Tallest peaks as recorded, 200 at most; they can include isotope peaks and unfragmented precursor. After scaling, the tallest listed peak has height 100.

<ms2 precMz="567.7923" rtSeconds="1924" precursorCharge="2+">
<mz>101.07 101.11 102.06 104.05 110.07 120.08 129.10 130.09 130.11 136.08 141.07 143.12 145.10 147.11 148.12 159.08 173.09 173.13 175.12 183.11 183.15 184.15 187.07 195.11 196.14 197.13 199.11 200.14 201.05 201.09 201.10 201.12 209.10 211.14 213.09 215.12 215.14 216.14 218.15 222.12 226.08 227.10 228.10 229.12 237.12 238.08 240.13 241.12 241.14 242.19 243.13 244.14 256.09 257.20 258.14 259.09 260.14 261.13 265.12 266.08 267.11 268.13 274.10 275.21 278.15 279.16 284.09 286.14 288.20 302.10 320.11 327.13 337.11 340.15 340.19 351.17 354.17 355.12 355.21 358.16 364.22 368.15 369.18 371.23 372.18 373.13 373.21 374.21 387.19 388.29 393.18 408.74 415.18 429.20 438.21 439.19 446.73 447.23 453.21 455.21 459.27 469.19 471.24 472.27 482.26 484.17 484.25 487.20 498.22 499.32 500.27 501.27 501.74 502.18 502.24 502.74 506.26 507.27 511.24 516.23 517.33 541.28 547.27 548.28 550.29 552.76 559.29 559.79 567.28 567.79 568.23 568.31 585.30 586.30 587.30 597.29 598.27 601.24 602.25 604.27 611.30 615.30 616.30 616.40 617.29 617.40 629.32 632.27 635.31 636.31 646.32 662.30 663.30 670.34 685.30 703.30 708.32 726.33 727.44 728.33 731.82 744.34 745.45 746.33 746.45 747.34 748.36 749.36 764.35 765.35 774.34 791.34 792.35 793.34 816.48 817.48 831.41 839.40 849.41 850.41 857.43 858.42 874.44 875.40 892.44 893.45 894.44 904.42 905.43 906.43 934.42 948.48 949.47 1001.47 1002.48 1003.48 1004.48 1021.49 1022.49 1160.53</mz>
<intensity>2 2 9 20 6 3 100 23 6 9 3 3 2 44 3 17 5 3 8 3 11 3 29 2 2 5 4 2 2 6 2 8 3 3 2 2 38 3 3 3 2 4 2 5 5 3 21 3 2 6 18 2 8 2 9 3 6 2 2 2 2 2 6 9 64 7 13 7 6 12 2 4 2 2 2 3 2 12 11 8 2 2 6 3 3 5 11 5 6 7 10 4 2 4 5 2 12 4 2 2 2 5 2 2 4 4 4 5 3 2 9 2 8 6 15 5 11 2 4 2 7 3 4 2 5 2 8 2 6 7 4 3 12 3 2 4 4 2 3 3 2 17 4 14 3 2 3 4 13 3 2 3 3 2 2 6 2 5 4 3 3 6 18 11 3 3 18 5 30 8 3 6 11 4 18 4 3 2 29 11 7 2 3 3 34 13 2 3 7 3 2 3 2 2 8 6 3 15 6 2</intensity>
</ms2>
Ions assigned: y1+ (147.11); y2+ (278.15); y3+ (393.18); y4+ (506.26); y5+ (635.31); y6+ (764.35); y7+ (892.44); y7++ (446.73); y8+ (1021.49); y8++ (511.24); b2+ (243.13); b3+ (371.23); b4+ (500.27); b5+ (629.32); b7+ (857.43); y1-H2O+ (129.10); y1-NH3+ (130.09); y2-H2O+ (260.14); y2-NH3+ (261.13); y5-H2O+ (617.29); y6-H2O+ (746.33); y7-H2O+ (874.44); y7-NH3++ (438.21); y8-H2O++ (502.24); b4-H2O+ (482.26); b5-H2O+ (611.30); a2+ (215.14); a4+ (472.27); precursor++ (567.79); internal ELD-H2O (340.15); internal EEL-H2O (354.17); internal ELD (358.16); internal EKE-H2O (369.18); internal EEL (372.18); internal EKE (387.19); internal EELD (487.20); internal EKEE (516.23); K immonium (101.11); E immonium (102.06); M immonium (104.05); y1-H2O+ iso1 (130.11); y1+ iso1 (148.12); a2+ iso1 (216.14); b2+ iso1 (244.14); y2+ iso1 (279.16); y7++ iso1 (447.23); y8-H2O++ iso1 (502.74); y4+ iso1 (507.27); y5+ iso1 (636.31); y6-H2O+ iso1 (747.34); y6+ iso1 (765.35); y7+ iso1 (893.45); y8+ iso1 (1022.49)
Suggested sequence: IEKEELDMK
Match confidence: 99%
Modified residues: none; Error: +5.5 ppm; Explained intensity: 46%; Cleavages seen: 8 of 8; Protein's organism: Homo sapiens; Order not fixed by the main ion series: none
Likely co-fragmented peptide: MPIEDSSPEK (2+, m/z 566.76): y3+ (373.21); y5+ (547.27); y6+ (662.30); y7+ (791.34); y8+ (904.42); y9+ (1001.47)

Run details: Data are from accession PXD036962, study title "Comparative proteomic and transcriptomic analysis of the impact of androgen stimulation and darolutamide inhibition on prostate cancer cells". Derived from Homo sapiens. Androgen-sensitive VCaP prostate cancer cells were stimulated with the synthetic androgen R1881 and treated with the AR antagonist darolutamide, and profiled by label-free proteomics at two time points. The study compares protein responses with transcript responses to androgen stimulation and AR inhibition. Sample conditions: strain: VCaP; material: prostate cancer cell line. Proteins were cut into peptides with trypsin. The mass spectrometer used was Q Exactive Plus, with HCD as the fragmentation method.